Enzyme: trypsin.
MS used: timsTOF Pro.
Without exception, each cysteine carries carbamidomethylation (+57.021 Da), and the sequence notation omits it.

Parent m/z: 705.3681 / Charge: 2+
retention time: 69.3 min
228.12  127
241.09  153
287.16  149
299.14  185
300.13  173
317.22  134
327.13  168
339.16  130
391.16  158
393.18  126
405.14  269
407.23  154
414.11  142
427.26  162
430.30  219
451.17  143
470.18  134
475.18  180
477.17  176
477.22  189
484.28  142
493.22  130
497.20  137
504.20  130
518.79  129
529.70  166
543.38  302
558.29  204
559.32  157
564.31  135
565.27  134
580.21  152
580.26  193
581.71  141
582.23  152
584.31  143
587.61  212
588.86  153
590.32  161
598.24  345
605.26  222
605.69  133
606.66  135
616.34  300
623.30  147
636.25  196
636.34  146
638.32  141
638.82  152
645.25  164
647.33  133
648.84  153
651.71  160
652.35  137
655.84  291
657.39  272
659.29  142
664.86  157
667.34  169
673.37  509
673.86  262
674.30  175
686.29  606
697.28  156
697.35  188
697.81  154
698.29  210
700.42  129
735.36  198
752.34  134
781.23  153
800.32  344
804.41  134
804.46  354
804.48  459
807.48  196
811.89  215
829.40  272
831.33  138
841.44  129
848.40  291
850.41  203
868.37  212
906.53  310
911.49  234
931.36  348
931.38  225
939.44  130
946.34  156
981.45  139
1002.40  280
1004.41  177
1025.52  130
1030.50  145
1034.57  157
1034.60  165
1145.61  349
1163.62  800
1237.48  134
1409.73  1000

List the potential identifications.
VM[Oxidation]EQTFDLLIGK
How sure: firm

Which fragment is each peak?
317.22 [y3+] | 430.30 [y4+] | 504.20 [b4+] | 543.38 [y5+] | 605.26 [b5+] | 647.33 [y11-NH3++] | 655.84 [y11++] | 673.37 [precursor-CH4SO++] | 752.34 [b6+] | 906.53 [y8+] | 1034.60 [y9+] | 1145.61 [y10-H2O+] | 1163.62 [y10+] | 1409.73 [precursor+]

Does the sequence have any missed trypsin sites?
Zero.

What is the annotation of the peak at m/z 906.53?
Ion y8+ is the peak at m/z 906.53: the last 8 residues (TFDLLIGK), charge 1+.

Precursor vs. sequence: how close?
The theoretical m/z is 705.3709, which gives an error of -3.9 ppm.